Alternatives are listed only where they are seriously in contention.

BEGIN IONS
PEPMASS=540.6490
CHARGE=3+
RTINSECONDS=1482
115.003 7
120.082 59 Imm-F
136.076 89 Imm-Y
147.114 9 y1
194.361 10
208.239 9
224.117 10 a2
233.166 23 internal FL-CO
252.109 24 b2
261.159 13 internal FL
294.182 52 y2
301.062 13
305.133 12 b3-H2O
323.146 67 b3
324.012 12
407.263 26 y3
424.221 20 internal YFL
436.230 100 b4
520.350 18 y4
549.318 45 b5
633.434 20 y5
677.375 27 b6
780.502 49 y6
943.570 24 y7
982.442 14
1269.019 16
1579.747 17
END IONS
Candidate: NHALLQYFLIIFK
Probability correct: 99%
Modified residues: none; Monoisotopic mass: 1618.9235 Da; Mass error: +1.0 ppm; Intensity explained: 88%; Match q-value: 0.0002; Source protein: Probable septum site-determining protein MinC (minC, O25693); Precursor neutral mass: 1618.925 Da

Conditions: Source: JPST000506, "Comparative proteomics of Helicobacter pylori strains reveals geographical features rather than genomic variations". Sample details: organism: Helicobacter pylori. Digest: trypsin.